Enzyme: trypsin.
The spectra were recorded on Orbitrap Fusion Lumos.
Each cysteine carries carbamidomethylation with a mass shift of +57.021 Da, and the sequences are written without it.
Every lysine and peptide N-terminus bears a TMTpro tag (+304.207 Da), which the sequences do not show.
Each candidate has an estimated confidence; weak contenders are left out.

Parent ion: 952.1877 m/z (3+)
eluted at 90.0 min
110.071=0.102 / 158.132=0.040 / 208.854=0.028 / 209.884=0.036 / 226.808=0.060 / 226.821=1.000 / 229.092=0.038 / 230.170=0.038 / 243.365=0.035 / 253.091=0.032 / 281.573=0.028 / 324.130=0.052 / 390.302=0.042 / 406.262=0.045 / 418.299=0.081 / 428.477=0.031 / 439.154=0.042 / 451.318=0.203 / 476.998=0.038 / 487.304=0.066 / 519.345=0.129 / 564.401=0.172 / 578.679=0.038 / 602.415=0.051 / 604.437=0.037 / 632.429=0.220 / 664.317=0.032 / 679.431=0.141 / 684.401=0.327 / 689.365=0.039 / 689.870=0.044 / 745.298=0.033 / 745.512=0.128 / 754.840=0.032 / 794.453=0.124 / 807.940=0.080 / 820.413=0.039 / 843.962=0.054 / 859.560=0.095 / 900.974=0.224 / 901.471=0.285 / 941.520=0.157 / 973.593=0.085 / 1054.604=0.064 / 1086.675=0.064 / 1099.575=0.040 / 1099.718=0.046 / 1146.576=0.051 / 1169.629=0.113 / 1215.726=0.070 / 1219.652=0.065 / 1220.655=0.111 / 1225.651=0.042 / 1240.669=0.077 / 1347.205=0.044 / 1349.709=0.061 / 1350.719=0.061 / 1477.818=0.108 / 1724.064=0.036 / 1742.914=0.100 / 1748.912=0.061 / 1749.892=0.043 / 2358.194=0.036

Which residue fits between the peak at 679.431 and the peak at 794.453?
A difference of 115.022 is observed; it matches aspartate (D), residue mass 115.027.

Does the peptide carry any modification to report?
Negative.

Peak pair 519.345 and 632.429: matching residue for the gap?
Measured gap 113.084 versus residue mass 113.084: a match to leucine or isoleucine (L/I).

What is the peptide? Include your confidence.
TLILNNLEFDHADIFDDLK
Conf.: 99%

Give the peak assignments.
901.471 b13++ M+1, 900.974 b13++, 632.429 b3, 451.318 y1, 564.401 y2, 941.520 y5, 679.431 y3, 519.345 b2, 745.512 b4, 794.453 y4, 1169.629 y7, 1477.818 b10, 110.071 Imm-H, 859.560 b5, 973.593 b6, 807.940 b11++, 1240.669 y8, 1215.726 b8, 1086.675 b7, 1054.604 y6, 324.130 internal DHA, 406.262 b1, 689.870 y9++ M+1, 439.154 internal DHAD, 689.365 y9++, 820.413 y11++, 229.092 internal NN, 604.437 a3, 253.091 internal DH

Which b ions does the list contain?
b1, b2, b3, b4, b5, b6, b7, b8, b10, b11 and b13.

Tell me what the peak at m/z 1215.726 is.
Ion: b8. m/z: 1215.726. Corresponds to the first 8 residues (TLILNNLE), charge 1+.

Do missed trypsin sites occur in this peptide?
There are none.